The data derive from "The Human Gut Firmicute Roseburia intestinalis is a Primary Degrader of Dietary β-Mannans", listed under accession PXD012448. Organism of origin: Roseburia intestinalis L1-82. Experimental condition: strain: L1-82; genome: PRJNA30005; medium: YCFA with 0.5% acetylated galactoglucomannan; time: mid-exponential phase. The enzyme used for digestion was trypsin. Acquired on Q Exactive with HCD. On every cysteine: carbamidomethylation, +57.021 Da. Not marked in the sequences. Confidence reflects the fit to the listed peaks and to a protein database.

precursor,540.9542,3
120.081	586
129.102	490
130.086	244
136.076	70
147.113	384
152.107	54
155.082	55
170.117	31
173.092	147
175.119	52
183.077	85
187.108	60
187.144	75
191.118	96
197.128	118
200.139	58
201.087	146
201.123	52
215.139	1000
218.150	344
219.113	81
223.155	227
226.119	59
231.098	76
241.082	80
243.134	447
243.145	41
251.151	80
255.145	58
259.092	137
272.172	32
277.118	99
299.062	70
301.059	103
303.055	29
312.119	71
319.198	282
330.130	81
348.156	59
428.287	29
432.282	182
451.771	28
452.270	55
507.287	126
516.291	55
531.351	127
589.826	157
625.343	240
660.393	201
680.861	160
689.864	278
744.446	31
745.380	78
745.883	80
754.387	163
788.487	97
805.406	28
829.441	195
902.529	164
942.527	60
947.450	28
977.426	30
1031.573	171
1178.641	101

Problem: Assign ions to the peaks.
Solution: 147.113 is y1 +K; 218.150 is y2 +A; 319.198 is y3 +T; 432.282 is y4 +L; 531.351 is y5 +V; 660.393 is y6 +E; 788.487 is y7 +K; 902.529 is y8 +N; 451.771 is y8^2; 1031.573 is y9 +E; 516.291 is y9^2; 1178.641 is y10 +F; 589.826 is y10^2; 625.343 is y11^2 +A; 689.864 is y12^2 +E; 754.387 is y13^2 +E; 243.134 is b2 +LE; 129.102 is y1-H2O; 130.086 is y1-NH3; 200.139 is y2-H2O; 201.123 is y2-NH3; 507.287 is y9-H2O^2; 680.861 is y12-H2O^2; 745.380 is y13-H2O^2; 215.139 is a2; 155.082 is int TA-H2O; 173.092 is int TA; 183.077 is int EA-H2O; 191.118 is int AF-CO; 201.087 is int EA; 219.113 is int AF; 231.098 is int EE-CO; 241.082 is int EE-H2O; 243.145 is int NK; 259.092 is int EE; 277.118 is int FE; 312.119 is int EEA-H2O; 330.130 is int EEA; 348.156 is int EAF; 120.081 is F immonium; 745.883 is y13-H2O^2+i

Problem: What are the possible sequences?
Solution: LEEAFENKEVLTAK (confident, 99%)

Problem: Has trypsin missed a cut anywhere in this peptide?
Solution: After K8; 1 in total.